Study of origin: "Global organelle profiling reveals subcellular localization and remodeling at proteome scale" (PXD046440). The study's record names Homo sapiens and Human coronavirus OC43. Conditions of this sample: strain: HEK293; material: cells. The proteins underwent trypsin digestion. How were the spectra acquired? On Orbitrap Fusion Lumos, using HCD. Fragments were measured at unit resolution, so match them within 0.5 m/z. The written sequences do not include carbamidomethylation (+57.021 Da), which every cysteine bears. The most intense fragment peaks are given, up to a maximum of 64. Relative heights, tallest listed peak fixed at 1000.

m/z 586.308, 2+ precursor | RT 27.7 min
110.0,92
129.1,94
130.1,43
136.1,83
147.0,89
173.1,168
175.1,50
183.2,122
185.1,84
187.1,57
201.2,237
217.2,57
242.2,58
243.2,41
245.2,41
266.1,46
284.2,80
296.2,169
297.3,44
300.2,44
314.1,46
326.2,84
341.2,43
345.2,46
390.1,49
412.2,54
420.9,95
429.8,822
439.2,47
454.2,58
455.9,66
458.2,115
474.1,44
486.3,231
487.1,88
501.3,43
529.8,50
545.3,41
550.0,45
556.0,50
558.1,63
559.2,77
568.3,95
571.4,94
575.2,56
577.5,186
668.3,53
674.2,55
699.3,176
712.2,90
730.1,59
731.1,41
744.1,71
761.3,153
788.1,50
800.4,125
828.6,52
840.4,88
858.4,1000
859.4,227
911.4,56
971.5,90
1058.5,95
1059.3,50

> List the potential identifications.
ISLPSDFQHK 99%

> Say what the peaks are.
ion	m/z
imm. H	110.0
y1-H2O	129.1
y1	147.0
a2	173.1
b2-H2O	183.2
b2	201.2
y2-H2O	266.1
y2	284.2
b3-H2O	296.2
b3	314.1
y3	412.2
y7^2+	429.8
y8^2+	486.3
y9^2+	529.8
y4	559.2
precursor-H2O^2+	577.5
y5	674.2
y6	761.3
y7-H2O	840.4
y7	858.4
y7 iso1	859.4
y8	971.5
y9	1058.5
y9 iso1	1059.3

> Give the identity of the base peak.
m/z 858.4 is identified as y7, representing the last 7 residues (PSDFQHK), charge 1+.

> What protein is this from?
Mitogen-activated protein kinase kinase kinase 9 (MAP3K9, P80192, Homo sapiens), residues 518 to 527 (other genes whose proteins hold it: 1).